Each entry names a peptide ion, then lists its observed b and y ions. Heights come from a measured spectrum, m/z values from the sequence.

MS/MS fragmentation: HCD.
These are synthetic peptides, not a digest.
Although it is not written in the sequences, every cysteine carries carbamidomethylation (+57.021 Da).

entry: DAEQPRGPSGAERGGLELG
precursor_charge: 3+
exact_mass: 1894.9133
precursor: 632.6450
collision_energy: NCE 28
187.071(12) b2;
189.123(15) y2;
316.114(7) b3;
444.173(2) b4;
726.881(35) y15(2+);
733.343(2) b15(2+);
789.885(8) b16(2+);
790.911(15) y16(2+);
854.406(100) b17(2+);
855.432(51) y17(2+);
910.948(2) b18(2+)

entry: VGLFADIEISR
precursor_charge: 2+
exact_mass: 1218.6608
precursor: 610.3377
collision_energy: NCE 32
157.097(12) b2;
175.119(5) y1;
262.151(7) y2;
270.181(30) b3;
375.235(9) y3;
417.250(3) b4;
475.751(3) y8(2+);
488.287(1) b5;
504.278(20) y4;
603.314(2) b6;
617.362(37) y5;
732.389(61) y6;
803.426(100) y7;
950.494(90) y8;
1063.578(8) y9;
1120.600(25) y10

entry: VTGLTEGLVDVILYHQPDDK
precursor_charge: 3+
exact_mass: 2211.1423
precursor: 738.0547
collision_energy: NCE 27
147.113(4) y1;
201.123(50) b2;
258.145(18) b3;
262.140(19) y2;
370.172(1) y6(2+);
371.229(10) b4;
377.167(1) y3;
451.704(2) y7(2+);
472.277(5) b5;
474.219(28) y4;
508.246(3) y8(2+);
564.788(2) y9(2+);
601.319(3) b6;
602.278(8) y5;
614.322(6) y10(2+);
658.341(1) b7;
671.836(8) y11(2+);
721.370(15) y12(2+);
739.337(18) y6;
771.425(2) b8;
777.912(8) y13(2+);
806.422(52) y14(2+);
870.944(39) y15(2+);
902.400(20) y7;
921.468(100) y16(2+);
978.010(10) y17(2+);
985.520(3) b10;
1006.520(90) y18(2+);
1015.484(19) y8;
1057.044(27) y19(2+);
1084.589(1) b11;
1128.568(15) y9;
1227.637(6) y10;
1342.664(16) y11;
1441.732(8) y12;
1611.838(3) y14

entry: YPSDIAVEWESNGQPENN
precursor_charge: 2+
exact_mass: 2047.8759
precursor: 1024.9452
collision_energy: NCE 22
133.061(2) y1;
247.104(8) y2;
473.199(100) y4;
576.266(6) b5;
647.304(5) b6;
746.372(19) b7;
859.354(6) y8;
875.415(11) b8;
1061.494(6) b9;
1174.476(8) y10;
1190.536(8) b10;
1303.519(6) y11;
1576.691(23) b14

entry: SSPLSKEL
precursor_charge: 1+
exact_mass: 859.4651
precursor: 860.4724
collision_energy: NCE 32
261.145(3) y2;
272.124(23) b3;
385.208(33) b4;
389.239(54) y3;
472.240(24) b5;
476.271(57) y4;
589.356(5) y5;
600.335(15) b6;
686.408(100) y6;
729.378(70) b7;
773.440(3) y7

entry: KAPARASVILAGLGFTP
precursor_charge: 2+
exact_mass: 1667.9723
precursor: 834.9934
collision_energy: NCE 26
116.071(6) y1;
200.139(2) b2;
217.118(18) y2;
504.322(1) b10(2+);
539.840(4) b11(2+);
568.351(14) b12(2+);
591.314(3) y6;
624.893(19) b13(2+);
653.404(36) b14(2+);
662.351(2) y7;
726.938(44) b15(2+);
735.427(2) y15(2+);
775.435(2) y8;
777.462(100) b16(2+);
781.468(4) b8;
894.552(8) b9;
1007.636(7) b10;
1078.673(9) b11;
1135.695(4) b12;
1248.779(6) b13;
1305.800(4) b14;
1452.869(3) b15

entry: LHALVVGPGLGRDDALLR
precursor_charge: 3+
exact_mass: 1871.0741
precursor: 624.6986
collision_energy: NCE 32
175.119(10) y1;
251.150(46) b2;
322.187(25) b3;
435.271(6) b4;
472.324(8) y4;
534.340(4) b5;
591.833(4) y11(2+);
620.344(18) y12(2+);
669.878(25) y13(2+);
702.378(1) y6;
719.412(27) y14(2+);
775.954(42) y15(2+);
811.473(100) y16(2+);
880.002(2) y17(2+)

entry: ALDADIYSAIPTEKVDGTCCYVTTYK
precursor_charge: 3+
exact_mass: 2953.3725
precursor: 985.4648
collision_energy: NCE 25
147.113(2) y1;
185.128(11) b2;
300.155(22) b3;
310.176(5) y2;
371.193(6) b4;
411.224(2) y3;
486.219(38) b5;
512.271(8) y4;
599.304(22) b6;
762.367(7) b7;
797.866(4) y13(2+);
849.399(9) b8;
920.436(7) b9;
934.434(2) y7;
961.437(100) y16(2+);
1017.979(27) y17(2+);
1033.520(9) b10;
1053.498(21) y18(2+);
1094.464(5) y8;
1097.014(48) y19(2+);
1178.545(95) y20(2+);
1235.087(19) y21(2+);
1252.534(6) y10;
1292.601(19) y22(2+);
1328.120(13) y23(2+);
1367.561(8) y11;
1385.633(19) y24(2+);
1921.867(4) y16